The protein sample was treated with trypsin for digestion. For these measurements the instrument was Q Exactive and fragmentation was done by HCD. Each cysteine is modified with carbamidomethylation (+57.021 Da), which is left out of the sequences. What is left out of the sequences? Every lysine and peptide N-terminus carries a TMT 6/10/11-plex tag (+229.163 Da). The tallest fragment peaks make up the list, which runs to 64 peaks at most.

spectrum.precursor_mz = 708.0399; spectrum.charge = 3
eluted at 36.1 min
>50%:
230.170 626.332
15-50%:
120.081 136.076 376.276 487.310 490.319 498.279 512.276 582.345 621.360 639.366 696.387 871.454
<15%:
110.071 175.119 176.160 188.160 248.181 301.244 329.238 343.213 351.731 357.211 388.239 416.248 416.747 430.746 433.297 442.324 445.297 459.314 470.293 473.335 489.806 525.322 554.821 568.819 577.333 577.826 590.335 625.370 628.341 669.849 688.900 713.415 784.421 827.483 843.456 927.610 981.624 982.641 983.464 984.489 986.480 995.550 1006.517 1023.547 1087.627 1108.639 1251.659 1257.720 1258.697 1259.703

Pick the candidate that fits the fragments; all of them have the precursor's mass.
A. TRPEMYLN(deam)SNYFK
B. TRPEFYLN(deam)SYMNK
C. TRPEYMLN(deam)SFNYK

The peptide is TRPEFYLN(deam)SYMNK (B).

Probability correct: 99%
What each peak is: imm. F at 120.081; imm. Y at 136.076; tag ion at 230.170; b4(2+) at 357.211; y1 at 376.276; b5(2+) at 430.746; b2-17 at 470.293; y2 at 490.319; b6(2+) at 512.276; b7(2+) at 568.819; y3 at 621.360; b8(2+) at 626.332; b9(2+) at 669.849; b4-17 at 696.387; b4 at 713.415; y4 at 784.421; b5-17 at 843.456; y5 at 871.454; y6 at 986.480; a6 at 995.550; b6-17 at 1006.517; b6 at 1023.547; b8 at 1251.659